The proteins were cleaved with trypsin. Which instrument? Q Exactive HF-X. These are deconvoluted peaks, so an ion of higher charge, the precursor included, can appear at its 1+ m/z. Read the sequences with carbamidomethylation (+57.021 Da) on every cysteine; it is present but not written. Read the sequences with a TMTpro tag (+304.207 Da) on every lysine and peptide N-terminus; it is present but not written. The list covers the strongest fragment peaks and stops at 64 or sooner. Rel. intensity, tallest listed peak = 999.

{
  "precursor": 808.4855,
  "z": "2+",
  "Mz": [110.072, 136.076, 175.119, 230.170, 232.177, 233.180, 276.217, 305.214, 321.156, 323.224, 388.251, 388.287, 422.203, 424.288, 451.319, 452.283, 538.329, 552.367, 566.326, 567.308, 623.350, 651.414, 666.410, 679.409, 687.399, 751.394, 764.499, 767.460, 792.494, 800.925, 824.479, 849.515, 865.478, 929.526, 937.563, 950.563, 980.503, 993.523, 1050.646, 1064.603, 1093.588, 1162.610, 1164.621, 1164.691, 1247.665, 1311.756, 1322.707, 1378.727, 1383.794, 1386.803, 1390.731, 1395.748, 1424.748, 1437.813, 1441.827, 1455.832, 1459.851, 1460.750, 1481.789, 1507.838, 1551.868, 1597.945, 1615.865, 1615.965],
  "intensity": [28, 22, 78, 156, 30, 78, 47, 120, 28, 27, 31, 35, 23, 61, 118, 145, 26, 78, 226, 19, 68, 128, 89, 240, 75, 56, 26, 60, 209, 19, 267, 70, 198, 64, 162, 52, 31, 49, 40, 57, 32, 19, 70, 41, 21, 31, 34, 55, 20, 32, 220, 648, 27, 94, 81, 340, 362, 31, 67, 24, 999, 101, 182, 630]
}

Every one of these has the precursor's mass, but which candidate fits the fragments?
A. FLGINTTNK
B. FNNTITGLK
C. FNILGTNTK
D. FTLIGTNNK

Candidate C: FNILGTNTK. The counts of b and y ions that match are 7 for A, 5 for B, 15 for C and 7 for D.

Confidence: 99%
Labelled peaks:
451.319,y1
552.367,y2
666.410,y3
767.460,y4
824.479,y5
937.563,y6
1050.646,y7
1164.691,y8
452.283,b1
566.326,b2
679.409,b3
792.494,b4
849.515,b5
950.563,b6
1064.603,b7
424.288,a1
538.329,a2
651.414,a3
764.499,a4
1615.965,parent
305.214,whole tag